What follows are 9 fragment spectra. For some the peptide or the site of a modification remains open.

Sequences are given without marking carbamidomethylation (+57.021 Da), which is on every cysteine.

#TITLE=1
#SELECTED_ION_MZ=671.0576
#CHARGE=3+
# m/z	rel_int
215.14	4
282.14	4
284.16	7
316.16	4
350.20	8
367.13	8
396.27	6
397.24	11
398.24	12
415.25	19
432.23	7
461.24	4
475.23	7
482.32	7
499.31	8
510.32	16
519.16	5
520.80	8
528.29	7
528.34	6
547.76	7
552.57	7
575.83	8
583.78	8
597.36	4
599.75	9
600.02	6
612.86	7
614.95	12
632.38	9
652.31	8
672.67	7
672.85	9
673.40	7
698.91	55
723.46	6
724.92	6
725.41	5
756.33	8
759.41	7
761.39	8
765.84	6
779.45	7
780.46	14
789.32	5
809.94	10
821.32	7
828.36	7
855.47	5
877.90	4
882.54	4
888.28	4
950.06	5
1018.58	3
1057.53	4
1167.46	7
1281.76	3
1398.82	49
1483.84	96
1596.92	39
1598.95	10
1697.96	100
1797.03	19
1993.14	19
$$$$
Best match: LTVTISPPLAHTGPAPVLAR
Conf.: 90%
Explained intensity: 50%
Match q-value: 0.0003
From protein: Hormone-sensitive lipase (Lipe, P54310)
Order taken from the database: L1-T2, P7-A10, H11-T12, P14-R20
Annotation:
* 723.46 = y7
* 780.46 = y8
* 1018.58 = y10
* 698.91 = y14 2+
* 1483.84 = y15
* 1596.92 = y16
* 1697.96 = y17
* 1797.03 = y18
* 215.14 = b2
* 415.25 = b4
* 528.34 = b5
* 1281.76 = y13-H2O
* 397.24 = b4-H2O
* 510.32 = b5-H2O
* 597.36 = b6-H2O

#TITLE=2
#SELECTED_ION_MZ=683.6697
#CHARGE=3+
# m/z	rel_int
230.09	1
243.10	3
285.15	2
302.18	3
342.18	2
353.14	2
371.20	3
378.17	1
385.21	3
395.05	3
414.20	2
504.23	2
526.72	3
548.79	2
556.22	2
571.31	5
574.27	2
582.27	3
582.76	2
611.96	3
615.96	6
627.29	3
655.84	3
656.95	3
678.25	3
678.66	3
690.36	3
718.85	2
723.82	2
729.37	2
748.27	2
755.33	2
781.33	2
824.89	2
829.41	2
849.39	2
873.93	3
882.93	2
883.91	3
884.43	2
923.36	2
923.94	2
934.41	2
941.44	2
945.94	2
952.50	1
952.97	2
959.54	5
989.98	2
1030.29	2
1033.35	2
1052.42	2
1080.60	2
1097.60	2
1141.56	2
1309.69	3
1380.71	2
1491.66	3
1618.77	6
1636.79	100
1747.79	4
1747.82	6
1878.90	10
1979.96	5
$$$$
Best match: AVNQPCAPDHFIQTVSHK
Conf.: 90%
Explained intensity: 55%
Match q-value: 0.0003
From protein: von Willebrand factor A domain-containing protein 8 (Vwa8, Q8CC88)
Order taken from the database: A1-V2, P5-C6, A7-D9, F11-Q13, T14-V15, S16-K18
Annotation:
* 371.20 = y3
* 571.31 = y5
* 959.54 = y8
* 548.79 = y9 2+
* 690.36 = y12 2+
* 1636.79 = y14
* 882.93 = y15 2+
* 1878.90 = y16
* 285.15 = b3
* 1618.77 = y14-H2O
* 873.93 = y15-H2O 2+
* 1747.82 = b16-H2O
* 342.18 = internal-VNQ

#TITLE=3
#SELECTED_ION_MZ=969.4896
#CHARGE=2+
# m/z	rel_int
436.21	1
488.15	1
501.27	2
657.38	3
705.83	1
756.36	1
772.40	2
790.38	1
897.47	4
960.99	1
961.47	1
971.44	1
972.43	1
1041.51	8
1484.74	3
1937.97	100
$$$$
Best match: VLQDLVNDGPDDRPAGTR
Conf.: 60%
Could also be: other [40%]
Annotation:
* 501.27 = y5
* 657.38 = y6
* 772.40 = y7
* 1041.51 = y10
* 897.47 = b8
* 790.38 = y15-H2O 2+
* 960.99 = precursor-NH3 2+
* 1937.97 = precursor

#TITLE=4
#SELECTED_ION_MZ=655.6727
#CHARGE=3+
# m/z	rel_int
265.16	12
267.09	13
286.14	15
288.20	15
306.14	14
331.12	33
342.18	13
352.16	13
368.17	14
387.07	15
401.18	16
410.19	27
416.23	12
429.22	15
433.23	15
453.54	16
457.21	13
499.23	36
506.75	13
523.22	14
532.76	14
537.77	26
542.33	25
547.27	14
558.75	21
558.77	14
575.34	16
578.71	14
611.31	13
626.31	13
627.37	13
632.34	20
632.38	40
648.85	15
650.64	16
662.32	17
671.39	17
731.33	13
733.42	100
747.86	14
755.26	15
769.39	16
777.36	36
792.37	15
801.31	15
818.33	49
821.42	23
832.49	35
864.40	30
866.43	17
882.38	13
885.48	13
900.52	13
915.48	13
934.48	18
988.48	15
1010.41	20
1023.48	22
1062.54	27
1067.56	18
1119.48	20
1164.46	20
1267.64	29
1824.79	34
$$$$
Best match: SPIFSHFSETVTGTSVIR
Conf.: 90%
Explained intensity: 16%
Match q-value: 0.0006
From protein: ATP-binding cassette sub-family C member 3 (Abcc3, B2RX12)
Order taken from the database: S1-H6, F7-T10, G13-V16, I17-R18
Annotation:
* 288.20 = y2
* 632.38 = y6
* 733.42 = y7
* 832.49 = y8
* 648.85 = y12 2+

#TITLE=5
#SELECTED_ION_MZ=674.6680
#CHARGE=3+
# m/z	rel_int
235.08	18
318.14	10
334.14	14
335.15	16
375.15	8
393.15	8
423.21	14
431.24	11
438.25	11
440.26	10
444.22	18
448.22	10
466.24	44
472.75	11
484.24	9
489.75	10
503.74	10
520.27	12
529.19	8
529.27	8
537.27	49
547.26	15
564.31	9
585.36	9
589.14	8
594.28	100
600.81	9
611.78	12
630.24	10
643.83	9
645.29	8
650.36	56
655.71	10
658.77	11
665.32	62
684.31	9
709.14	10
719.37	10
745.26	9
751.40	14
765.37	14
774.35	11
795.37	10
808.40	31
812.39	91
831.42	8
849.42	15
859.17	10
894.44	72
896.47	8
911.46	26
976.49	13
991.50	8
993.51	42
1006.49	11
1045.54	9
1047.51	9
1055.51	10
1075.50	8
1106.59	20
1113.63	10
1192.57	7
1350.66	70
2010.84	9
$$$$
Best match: NHTLALTDTGSVFAFGENK
Conf.: 99%
Explained intensity: 57%
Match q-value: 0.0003
From protein: Protein RCC2 (Rcc2, Q8BK67)
Order taken from the database: N1-L4, D8-T9, G10-S11, F15-K19
Annotation:
* 594.28 = y5
* 665.32 = y6
* 812.39 = y7
* 911.46 = y8
* 1055.51 = y10
* 466.24 = b4
* 537.27 = b5
* 650.36 = b6
* 751.40 = b7
* 484.24 = b9 2+
* 795.37 = y7-NH3
* 894.44 = y8-NH3
* 235.08 = b2-NH3
* 335.15 = b3-H2O
* 448.22 = b4-H2O
* 849.42 = b8-NH3
* 1006.49 = b10-H2O
* 503.74 = b10-H2O 2+
* 1192.57 = b12-H2O
* 808.40 = b16-NH3 2+
* 438.25 = a4
* 334.14 = internal-FGE

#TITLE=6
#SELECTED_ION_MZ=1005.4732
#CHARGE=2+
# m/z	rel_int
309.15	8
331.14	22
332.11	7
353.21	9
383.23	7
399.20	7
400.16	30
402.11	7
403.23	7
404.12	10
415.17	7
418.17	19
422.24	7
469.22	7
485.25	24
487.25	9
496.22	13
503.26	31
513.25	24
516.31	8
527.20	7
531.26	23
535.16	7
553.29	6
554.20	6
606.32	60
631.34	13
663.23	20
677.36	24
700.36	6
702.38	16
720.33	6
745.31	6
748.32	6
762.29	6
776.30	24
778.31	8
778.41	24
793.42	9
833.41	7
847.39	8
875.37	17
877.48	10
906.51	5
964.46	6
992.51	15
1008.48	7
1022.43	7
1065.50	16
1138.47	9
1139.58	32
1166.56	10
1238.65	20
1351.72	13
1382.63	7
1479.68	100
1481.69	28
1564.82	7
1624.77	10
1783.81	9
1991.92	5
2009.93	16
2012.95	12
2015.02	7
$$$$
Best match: GLCSLPSETTMMADIVER
Conf.: 99%
Explained intensity: 39%
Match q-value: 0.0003
From protein: Dimethylaniline monooxygenase [N-oxide-forming] 2 (Fmo2, Q8K2I3)
Order taken from the database: G1-C3, S7-E8, V16-R18
Annotation:
* 403.23 = y3
* 516.31 = y4
* 631.34 = y5
* 702.38 = y6
* 833.41 = y7
* 964.46 = y8
* 1065.50 = y9
* 1166.56 = y10
* 1382.63 = y12
* 1479.68 = y13
* 331.14 = b3
* 418.17 = b4
* 531.26 = b5
* 400.16 = b4-H2O
* 513.25 = b5-H2O
* 503.26 = a5
* 2009.93 = precursor

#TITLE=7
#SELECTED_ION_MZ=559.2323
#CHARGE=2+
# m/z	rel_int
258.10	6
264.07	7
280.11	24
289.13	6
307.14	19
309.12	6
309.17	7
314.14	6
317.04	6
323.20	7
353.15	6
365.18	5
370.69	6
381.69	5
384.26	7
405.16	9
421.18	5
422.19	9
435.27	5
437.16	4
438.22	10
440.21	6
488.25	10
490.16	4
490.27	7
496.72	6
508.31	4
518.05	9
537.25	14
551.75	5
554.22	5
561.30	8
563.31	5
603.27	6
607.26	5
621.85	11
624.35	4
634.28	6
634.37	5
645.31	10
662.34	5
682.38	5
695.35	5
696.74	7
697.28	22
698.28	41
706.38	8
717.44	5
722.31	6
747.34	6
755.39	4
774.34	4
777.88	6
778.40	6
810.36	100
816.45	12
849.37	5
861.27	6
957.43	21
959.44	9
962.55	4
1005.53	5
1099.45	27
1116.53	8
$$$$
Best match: CFISSSTCR
Conf.: 45%
Could also be: other [55%]
Annotation:
* 697.28 = y6
* 810.36 = y7
* 957.43 = y8
* 421.18 = b3
* 280.11 = a2

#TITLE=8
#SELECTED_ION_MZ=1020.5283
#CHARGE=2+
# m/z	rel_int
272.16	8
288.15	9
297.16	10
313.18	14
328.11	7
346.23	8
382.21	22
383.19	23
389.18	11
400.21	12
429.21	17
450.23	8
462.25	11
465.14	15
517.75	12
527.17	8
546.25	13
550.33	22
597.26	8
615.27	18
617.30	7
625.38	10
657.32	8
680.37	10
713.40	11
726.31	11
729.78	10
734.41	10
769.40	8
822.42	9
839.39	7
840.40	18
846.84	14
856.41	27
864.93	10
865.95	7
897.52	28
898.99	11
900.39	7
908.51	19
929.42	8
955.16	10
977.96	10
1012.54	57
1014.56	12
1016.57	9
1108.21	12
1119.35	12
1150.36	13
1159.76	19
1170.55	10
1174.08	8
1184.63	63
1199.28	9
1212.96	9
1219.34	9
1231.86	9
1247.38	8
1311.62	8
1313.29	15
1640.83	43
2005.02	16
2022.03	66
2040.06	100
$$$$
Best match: QALSPDMLATDLAYYLVR
Conf.: 90%
Explained intensity: 34%
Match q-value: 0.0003
From protein: Argininosuccinate lyase (Asl, Q91YI0)
Order taken from the database: Q1-L3, P5-L8, A9-T10, L12-A13, Y15-R18
Annotation:
* 550.33 = y4
* 713.40 = y5
* 897.52 = y7
* 1012.54 = y8
* 1184.63 = y10
* 1640.83 = y14
* 313.18 = b3
* 400.21 = b4
* 856.41 = b8
* 382.21 = b4-H2O
* 383.19 = b4-NH3
* 726.31 = b7-NH3
* 839.39 = b8-NH3
* 272.16 = internal-ALS

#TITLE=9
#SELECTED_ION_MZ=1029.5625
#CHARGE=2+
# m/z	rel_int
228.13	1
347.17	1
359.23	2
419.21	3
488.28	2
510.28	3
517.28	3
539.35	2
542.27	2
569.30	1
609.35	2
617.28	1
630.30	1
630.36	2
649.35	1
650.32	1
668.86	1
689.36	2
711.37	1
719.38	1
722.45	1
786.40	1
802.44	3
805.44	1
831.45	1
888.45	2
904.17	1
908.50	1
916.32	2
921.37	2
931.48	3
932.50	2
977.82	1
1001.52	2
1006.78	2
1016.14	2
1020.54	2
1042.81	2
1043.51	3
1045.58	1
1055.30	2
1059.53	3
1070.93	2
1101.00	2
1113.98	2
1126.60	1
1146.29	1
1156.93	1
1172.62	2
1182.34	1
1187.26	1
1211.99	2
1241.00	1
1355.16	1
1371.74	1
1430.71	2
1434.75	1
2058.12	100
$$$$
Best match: YESKPLLTAFADIVYSLK
Conf.: 90%
Explained intensity: 8%
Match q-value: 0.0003
From protein: Acyl-CoA (8-3)-desaturase (Fads1, Q920L1)
Order taken from the database: Y1-L7, A9-F10, A11-D12, Y15-K18
Annotation:
* 510.28 = y4
* 609.35 = y5
* 722.45 = y6
* 908.50 = y8
* 1126.60 = y10
* 831.45 = b7
* 932.50 = b8
* 1020.54 = precursor-H2O 2+

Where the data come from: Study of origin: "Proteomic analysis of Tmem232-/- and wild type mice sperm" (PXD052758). The sample material stems from Mus musculus. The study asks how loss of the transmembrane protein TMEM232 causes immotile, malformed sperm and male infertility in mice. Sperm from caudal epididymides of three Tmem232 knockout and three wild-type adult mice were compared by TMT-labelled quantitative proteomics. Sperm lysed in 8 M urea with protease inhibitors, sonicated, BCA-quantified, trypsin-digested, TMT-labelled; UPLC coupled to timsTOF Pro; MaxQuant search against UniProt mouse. The protease here was trypsin. Instrument used: timsTOF Pro. Note that fragments of known charge are reported as if singly charged.